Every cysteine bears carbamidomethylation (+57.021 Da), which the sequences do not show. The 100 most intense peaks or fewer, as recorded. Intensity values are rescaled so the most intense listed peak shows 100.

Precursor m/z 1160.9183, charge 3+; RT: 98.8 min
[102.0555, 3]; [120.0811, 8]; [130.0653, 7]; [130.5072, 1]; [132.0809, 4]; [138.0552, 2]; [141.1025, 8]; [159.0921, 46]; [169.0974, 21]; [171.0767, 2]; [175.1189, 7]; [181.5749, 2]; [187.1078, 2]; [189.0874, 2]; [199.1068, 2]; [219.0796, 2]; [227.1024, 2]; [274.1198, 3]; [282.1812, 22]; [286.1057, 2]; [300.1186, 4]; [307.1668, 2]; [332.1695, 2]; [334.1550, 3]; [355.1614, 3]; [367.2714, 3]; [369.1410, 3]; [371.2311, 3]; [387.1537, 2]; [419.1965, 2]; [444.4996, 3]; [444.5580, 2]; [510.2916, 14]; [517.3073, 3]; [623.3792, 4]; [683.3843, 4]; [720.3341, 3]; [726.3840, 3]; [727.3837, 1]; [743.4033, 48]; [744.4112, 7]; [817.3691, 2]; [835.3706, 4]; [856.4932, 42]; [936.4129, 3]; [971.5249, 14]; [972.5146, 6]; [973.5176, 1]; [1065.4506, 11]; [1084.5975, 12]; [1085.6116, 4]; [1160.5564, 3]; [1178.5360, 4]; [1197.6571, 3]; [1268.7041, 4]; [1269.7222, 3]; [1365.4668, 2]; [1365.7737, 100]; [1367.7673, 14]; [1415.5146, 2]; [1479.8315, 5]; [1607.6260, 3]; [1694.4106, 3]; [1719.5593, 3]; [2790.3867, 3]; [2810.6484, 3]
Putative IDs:
1. VSLAMM(+15.99)ADTELSSETSWFIPALLDIPEQTIR, 50%
2. VSLAM(+15.99)MADTELSSETSWFIPALLDIPEQTIR, 45%
Positional isomers that this scan does not fully resolve.
Protein: Oligopeptidase F (HMPREF9195_00828, A0AA87NN43) | Precursor neutral mass: 3479.733 Da
Explained peaks, assuming the first: imm E (102.0555); imm F (120.0811); imm W (159.0921); b2-H2O+ (169.0974); int TS-H2O (171.0767); y1+ (175.1189); b2+ (187.1078); int TS (189.0874); int PE-CO (199.1068); int M(+15.99)A (219.0796); int PE (227.1024); int SW (274.1198); b3-H2O+ (282.1812); int WF (334.1550); int PEQ (355.1614); b4+ (371.2311); int PALLD (510.2916); y4+ (517.3073); int PALLDI (623.3792); y12++ (683.3843); b7+ (720.3341); y6-NH3+ (726.3840); y6-NH3+ iso1 (727.3837); y6+ (743.4033); y6+ iso1 (744.4112); b8-H2O+ (817.3691); b8+ (835.3706); y7+ (856.4932); b9+ (936.4129); y8+ (971.5249); b10+ (1065.4506); y9+ (1084.5975); b11+ (1178.5360); y11+ (1268.7041); y12+ (1365.7737)

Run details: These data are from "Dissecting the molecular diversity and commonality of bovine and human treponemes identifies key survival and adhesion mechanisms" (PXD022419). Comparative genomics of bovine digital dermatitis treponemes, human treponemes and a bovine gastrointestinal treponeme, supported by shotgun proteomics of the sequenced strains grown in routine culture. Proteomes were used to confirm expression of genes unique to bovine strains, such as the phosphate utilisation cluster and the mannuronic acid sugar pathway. Recorded for this sample: material: cell pellet. The sample was digested using trypsin. The instrument used was Q Exactive.